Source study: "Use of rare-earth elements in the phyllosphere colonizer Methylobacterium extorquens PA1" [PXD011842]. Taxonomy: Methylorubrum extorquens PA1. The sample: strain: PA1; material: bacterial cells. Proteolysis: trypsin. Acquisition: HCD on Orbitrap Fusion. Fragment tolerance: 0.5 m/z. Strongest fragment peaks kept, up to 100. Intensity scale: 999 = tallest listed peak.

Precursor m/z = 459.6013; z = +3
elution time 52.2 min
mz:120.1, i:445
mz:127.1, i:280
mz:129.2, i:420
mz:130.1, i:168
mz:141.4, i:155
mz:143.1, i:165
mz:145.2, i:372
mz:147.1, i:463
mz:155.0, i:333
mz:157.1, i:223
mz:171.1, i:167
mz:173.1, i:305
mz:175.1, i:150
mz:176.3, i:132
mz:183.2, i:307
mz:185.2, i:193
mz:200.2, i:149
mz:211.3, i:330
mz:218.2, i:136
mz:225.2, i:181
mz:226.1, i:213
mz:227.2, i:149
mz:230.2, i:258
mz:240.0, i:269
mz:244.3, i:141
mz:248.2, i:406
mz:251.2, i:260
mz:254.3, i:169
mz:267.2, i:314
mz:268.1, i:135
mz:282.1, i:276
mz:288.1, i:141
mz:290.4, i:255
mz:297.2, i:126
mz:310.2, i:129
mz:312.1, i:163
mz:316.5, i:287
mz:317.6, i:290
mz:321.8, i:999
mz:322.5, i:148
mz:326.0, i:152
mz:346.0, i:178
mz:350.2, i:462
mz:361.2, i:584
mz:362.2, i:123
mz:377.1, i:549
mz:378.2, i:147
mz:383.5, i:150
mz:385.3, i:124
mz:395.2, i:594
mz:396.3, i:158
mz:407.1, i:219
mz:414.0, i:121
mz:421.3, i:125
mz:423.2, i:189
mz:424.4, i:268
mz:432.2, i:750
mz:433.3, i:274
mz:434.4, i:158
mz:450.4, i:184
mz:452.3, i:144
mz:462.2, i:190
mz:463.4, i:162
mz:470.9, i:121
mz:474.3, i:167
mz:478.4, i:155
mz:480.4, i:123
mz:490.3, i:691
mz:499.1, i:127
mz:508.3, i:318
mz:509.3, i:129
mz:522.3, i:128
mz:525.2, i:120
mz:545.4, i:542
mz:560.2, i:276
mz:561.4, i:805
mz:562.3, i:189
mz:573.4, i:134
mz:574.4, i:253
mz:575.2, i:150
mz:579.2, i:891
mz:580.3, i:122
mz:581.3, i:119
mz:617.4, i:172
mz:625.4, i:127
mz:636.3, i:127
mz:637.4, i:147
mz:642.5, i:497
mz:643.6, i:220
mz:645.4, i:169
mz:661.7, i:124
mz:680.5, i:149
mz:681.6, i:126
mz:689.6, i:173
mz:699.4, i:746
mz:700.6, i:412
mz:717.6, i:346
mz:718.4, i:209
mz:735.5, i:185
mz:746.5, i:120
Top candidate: EQHLAVGPLALTK
Estimated confidence: 99%
Modified residues: none; Chemical formula: C62H105N17O18; Precursor error: -0.2 ppm; Cleavages seen: 9 of 12; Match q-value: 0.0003; Neutral mass: 1375.782 Da
Fragment annotation:
- 147.1: y1
- 248.2: y2
- 361.2: y3
- 432.2: y4
- 545.4: y5
- 642.5: y6
- 321.8: y6 2+
- 699.4: y7
- 350.2: y7 2+
- 395.2: b3
- 508.3: b4
- 735.5: b7
- 129.2: y1-H2O
- 377.1: b3-H2O
- 362.2: y3 M+1
- 396.3: b3 M+1
- 433.3: y4 M+1
- 509.3: b4 M+1
- 643.6: y6 M+1